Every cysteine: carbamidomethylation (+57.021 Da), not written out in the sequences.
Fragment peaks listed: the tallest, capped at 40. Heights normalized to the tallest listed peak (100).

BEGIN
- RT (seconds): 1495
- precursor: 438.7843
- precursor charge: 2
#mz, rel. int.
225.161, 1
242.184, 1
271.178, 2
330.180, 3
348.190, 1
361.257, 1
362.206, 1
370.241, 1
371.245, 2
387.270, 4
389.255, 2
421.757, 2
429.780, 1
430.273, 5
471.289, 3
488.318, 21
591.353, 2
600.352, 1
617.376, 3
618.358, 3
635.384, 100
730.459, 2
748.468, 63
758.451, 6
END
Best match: KIFTVLR - low, 50%; alternatively KLFTVLR - low, 50%
The sequence fits with Ile and with Leu.
Precursor neutral mass: 875.554 Da
Fragment matches for the leading candidate:
225.161  b2-NH3
242.184  b2
271.178  y2-NH3
330.180  int. FTV-H2O
348.190  int. FTV
361.257  a3
362.206  int. IFT
370.241  y3-NH3
371.245  b3-H2O
387.270  y3
389.255  b3
429.780  p-H2O 2+
430.273  p-NH3 2+
471.289  y4-NH3
488.318  y4
617.376  y5-H2O
618.358  y5-NH3
635.384  y5
730.459  y6-H2O
748.468  y6

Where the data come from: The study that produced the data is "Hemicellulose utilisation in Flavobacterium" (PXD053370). The sample is from Flavobacterium sp. F52. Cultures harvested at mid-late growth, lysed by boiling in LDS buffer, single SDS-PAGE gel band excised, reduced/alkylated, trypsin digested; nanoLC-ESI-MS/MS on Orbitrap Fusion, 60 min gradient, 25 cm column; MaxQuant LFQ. Sample conditions: material: whole cells; medium: minimal A medium with glucose. Digestion was done with trypsin. Note that the instrument was Orbitrap Fusion.